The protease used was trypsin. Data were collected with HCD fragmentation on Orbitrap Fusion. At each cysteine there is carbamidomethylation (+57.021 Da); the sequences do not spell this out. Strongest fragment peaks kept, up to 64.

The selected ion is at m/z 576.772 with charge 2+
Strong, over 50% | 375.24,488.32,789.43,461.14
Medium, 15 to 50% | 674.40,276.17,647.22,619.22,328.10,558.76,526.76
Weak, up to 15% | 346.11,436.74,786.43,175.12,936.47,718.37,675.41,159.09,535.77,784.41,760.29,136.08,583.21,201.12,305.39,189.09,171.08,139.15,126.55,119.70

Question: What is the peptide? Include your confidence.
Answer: ESM[+15.9949]DWIVTR, near certain

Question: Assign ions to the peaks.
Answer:
375.24  y3
488.32  y4
789.43  y6
461.14  b4-H2O
674.40  y5
276.17  y2
647.22  b5-H2O
346.11  b3-H2O
175.12  y1
936.47  y7
159.09  imm W
760.29  b6-H2O
189.09  a2

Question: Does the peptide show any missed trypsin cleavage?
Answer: The peptide contains none.

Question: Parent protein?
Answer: DNA translocase SpoIIIE (spoIIIE, A0A0D8FYH9), residues 180 to 188.